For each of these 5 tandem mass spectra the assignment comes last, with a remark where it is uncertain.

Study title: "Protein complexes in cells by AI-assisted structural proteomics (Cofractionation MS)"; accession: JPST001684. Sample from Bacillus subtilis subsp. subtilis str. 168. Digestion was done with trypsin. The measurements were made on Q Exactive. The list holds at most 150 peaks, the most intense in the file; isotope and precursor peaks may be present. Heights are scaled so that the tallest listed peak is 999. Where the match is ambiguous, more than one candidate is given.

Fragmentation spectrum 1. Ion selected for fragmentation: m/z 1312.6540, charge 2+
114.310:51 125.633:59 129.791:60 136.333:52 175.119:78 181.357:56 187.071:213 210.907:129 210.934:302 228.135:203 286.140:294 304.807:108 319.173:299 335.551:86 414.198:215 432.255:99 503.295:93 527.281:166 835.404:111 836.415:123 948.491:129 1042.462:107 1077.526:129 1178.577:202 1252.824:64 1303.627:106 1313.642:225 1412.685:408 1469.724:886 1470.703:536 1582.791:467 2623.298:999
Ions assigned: 175.12 y_1, 187.07 b_2, 228.14 internal VQ, 286.14 b_3, 319.17 y_3, 414.20 b_4, 432.26 y_4, 503.30 y_5, 527.28 b_5, 835.40 y_8, 948.49 y_9, 1077.53 y_10, 1178.58 y_11, 1303.63 prec-H2O^2, 1412.69 y_13, 1469.72 y_14, 1582.79 y_15
Match: GEVQIGEDTIIGPHTEIMNSAIGSR
Confidence: 99%

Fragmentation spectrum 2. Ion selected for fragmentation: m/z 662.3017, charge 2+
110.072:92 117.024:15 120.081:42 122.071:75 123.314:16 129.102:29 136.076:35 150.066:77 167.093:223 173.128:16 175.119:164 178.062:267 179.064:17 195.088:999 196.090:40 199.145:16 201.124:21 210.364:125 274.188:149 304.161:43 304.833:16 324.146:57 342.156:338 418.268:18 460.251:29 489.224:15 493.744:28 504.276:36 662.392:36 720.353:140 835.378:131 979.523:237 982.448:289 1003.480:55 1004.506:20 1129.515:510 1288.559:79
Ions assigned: 110.07 H immonium, 120.08 F immonium, 167.09 a_2, 175.12 y_1, 195.09 b_2, 196.09 b_2 13C, 274.19 y_2, 324.15 b_3-H2O, 342.16 b_3, 489.22 b_4, 504.28 y_4, 720.35 y_6, 835.38 y_7, 982.45 y_8, 1129.52 y_9
Match: GHFFDSETEVR
Confidence: 99%

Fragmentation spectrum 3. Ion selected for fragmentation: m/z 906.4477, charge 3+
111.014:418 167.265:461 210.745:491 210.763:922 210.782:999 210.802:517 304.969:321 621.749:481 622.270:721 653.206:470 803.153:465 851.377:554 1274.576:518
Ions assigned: 622.27 y_6, 851.38 y_9
Match: IVDAEQLQVEEGSLEIIASAADGGM[Oxidation]R
Confidence: 60%

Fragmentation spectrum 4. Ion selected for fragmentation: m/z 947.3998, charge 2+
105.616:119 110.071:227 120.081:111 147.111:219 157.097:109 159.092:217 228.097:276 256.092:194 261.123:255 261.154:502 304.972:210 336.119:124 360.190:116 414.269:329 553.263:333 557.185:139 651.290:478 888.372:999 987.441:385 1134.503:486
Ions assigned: 120.08 F immonium, 147.11 y_1, 157.10 internal VG, 159.09 W immonium, 256.09 b_3-H2O, 261.15 y_2, 336.12 internal GYD, 553.26 y_4, 557.19 b_6-NH3, 888.37 y_7, 987.44 y_8, 1134.50 y_9
Match: DGTENGWFVGYDYENK
Confidence: 90%

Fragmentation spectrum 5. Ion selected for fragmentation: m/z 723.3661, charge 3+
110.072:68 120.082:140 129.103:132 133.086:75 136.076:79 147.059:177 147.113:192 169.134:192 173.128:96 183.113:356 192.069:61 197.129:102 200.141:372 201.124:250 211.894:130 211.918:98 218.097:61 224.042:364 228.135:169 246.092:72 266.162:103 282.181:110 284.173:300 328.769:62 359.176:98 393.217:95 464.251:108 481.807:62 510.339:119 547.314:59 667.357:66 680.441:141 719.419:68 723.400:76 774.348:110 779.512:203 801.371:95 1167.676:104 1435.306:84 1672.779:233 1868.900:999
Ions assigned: 110.07 H immonium, 120.08 F immonium, 129.10 y_1-H2O, 147.11 y_1, 169.13 internal VP-CO, 173.13 a_2, 183.11 b_2-H2O, 197.13 internal VP, 200.14 y_2-H2O, 201.12 b_2, 218.10 internal C[+71.0371]A-CO, 246.09 internal C[+71.0371]A, 282.18 b_3-H2O, 680.44 b_7, 801.37 y_14^2, 1672.78 y_15, 1868.90 y_17
Match: VTVPVAIHLDHGSSFESC[+71.0371]AK
Confidence: 90%